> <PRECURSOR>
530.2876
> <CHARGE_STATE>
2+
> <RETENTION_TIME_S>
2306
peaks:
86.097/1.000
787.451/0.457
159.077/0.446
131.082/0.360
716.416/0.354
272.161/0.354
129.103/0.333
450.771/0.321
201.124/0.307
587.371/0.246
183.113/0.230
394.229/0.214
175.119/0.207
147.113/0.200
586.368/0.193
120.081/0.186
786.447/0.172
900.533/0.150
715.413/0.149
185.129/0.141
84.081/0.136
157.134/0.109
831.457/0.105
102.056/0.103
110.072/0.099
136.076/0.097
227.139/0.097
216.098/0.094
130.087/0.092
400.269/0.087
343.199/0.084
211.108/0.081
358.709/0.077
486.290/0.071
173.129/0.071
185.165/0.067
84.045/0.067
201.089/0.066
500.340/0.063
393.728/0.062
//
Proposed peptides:
#1 EVDGGLQTIK (prob. 90%)
Calculated mass: 1058.5608 Da; Precursor error: -0.1 ppm; Backbone bonds with an ion: 3 of 9; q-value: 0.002
Peak identities:
86.10: L/I immonium
716.42: y(7)
129.10: y(1)-H2O
201.12: a(2)
147.11: y(1)
84.08: K-NH3 immonium
831.46: y(8)
102.06: a(1)
130.09: y(1)-NH3
343.20: int LQT
211.11: b(2)-H2O
84.05: E-H2O immonium

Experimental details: The sample was digested using trypsin. Spectra were recorded on Q Exactive HF-X using HCD fragmentation.